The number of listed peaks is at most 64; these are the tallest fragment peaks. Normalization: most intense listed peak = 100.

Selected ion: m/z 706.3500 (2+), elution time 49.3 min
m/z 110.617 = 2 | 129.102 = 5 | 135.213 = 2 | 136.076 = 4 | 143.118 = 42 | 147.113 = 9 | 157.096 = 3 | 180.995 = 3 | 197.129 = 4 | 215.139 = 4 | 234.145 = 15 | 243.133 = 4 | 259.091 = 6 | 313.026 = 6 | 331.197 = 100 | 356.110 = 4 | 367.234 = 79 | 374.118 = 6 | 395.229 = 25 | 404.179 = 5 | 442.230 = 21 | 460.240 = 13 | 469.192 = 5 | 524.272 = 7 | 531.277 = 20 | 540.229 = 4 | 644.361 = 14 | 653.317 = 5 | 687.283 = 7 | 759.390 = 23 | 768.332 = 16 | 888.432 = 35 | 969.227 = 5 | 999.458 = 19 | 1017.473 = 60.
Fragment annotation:
147.11 → y1+ +K
234.15 → y2+ +S
331.20 → y3+ +P
460.24 → y4+ +E
531.28 → y5+ +A
644.36 → y6+ +L
759.39 → y7+ +D
888.43 → y8+ +E
1017.47 → y9+ +E
395.23 → b4+
524.27 → b5+ +E
653.32 → b6+ +E
129.10 → y1-H2O+
442.23 → y4-H2O+
999.46 → y9-H2O+
197.13 → a2+
367.23 → a4+
215.14 → internal IE-CO
243.13 → internal IE
259.09 → internal EE
356.11 → internal EED-H2O
374.12 → internal EED
Matches:
1. [-17.0265]-QLGIEEDLAEPSK, probability 99%
Molecular formula: C61H98N14O24
Error: -1.7 ppm
Share of listed intensity explained: 82%
Protein match: Ubiquitin carboxyl-terminal hydrolase 48 (USP48, Q86UV5)
Taxon: Homo sapiens
Neutral mass: 1410.685 Da
Order not fixed by the main ion series: Q1-I4

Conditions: This one is from Homo sapiens. Method used for fragmentation: HCD.